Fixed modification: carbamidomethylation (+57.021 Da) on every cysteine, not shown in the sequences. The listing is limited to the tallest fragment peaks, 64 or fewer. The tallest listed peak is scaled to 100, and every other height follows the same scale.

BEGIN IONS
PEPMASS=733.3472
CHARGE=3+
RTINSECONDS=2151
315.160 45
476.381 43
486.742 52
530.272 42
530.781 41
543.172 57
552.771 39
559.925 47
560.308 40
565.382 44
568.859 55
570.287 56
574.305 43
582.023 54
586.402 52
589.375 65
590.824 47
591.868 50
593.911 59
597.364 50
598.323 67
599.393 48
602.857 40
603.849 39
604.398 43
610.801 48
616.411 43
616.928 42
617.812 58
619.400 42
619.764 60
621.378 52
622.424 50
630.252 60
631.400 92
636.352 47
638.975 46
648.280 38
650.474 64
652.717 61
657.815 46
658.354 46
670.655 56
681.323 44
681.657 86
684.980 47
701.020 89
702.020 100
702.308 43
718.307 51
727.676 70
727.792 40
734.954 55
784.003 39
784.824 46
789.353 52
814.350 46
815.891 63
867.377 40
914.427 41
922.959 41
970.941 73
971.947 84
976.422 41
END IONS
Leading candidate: GTVNVTREDS(ph)PSEDPVFLR
Chance of being right: 50%
Could also be: none
Neutral mass: 2197.020 Da
Labelled peaks: 631.400 -> y5; 970.941 -> y16++; 727.676 -> precursor-NH3+++; 486.742 -> b9++; 530.272 -> y9++

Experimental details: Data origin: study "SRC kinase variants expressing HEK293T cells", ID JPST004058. The sample is from Homo sapiens. Experimental condition: strain: HEK293T; material: cell lysate; extract: TiO2 phosphopeptide enrichment. Protein cleavage by trypsin.